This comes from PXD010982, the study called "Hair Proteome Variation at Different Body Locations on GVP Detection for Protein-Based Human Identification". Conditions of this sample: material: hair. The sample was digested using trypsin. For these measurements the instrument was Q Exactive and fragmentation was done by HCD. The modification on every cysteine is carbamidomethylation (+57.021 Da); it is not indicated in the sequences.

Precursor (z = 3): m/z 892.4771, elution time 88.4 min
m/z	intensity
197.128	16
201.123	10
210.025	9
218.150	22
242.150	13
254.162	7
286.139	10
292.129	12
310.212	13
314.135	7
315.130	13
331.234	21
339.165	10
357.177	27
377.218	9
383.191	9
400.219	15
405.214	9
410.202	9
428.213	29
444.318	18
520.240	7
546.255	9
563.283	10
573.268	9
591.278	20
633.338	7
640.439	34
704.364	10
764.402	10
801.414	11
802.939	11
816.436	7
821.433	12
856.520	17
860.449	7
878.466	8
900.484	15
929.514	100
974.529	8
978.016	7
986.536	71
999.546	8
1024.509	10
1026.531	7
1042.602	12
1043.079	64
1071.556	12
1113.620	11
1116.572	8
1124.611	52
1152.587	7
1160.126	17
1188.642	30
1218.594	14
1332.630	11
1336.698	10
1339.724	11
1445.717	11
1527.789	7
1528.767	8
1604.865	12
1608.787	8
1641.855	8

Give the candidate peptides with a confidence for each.
- ADLGAYLNPRPPAPEAWSEPVLLAK	confident

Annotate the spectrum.
y_2: 218.150
y_3: 331.234
y_4: 444.318
y_6: 640.439
y_8: 856.520
y_9: 1042.602
y_10: 1113.620
y_12: 1339.724
y_15: 1604.865
y_15^2: 802.939
y_17^2: 929.514
y_18^2: 986.536
y_19^2: 1043.079
y_20^2: 1124.611
y_21^2: 1160.126
y_22^2: 1188.642
b_4: 357.177
b_5: 428.213
b_6: 591.278
b_7: 704.364
b_10: 1071.556
b_12^2: 633.338
b_13: 1336.698
y_2-NH3: 201.123
y_18-NH3^2: 978.016
b_4-H2O: 339.165
b_5-H2O: 410.202
b_6-H2O: 573.268
a_5: 400.219
a_6: 563.283
PV internal: 197.128
LGA internal: 242.150
PR internal: 254.162
DLG internal: 286.139
GAY internal: 292.129
PVL internal: 310.212
SEP internal: 314.135
LGAY internal: 405.214

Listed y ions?
y2, y3, y4, y6, y8, y9, y10, y12, y15, y17, y18, y19, y20, y21 and y22.

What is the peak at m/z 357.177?
The ion at m/z 357.177 is b_4, corresponding to the first 4 residues (ADLG), charge 1+.

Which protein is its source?
Sialidase-2 (NEU2, Q9Y3R4), residues 305 to 329.